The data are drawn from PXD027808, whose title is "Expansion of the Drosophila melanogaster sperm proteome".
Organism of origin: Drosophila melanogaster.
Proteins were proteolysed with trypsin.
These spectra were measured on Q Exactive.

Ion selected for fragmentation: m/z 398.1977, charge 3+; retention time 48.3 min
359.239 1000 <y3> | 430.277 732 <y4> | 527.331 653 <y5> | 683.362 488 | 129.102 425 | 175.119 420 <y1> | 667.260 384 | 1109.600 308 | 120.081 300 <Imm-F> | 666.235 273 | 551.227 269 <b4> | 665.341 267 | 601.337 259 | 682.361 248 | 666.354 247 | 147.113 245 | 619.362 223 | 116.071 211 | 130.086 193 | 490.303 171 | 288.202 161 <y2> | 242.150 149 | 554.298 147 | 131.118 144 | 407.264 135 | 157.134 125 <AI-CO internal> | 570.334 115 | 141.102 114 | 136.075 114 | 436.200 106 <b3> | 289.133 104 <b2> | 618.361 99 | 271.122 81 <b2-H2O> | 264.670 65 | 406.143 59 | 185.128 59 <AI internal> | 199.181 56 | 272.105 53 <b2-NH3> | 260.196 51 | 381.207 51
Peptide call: C[Carbamidomethyl]KFDDPAAIR
Confidence: confident, 99%
PTMs: carbamidomethylation on C1; Formula: C51H81N15O16S; Monoisotopic mass: 1191.5706 Da; Explained intensity: 44%; Cleavages seen: 8 of 9; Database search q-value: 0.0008; Order not fixed by the main ion series: C1-K2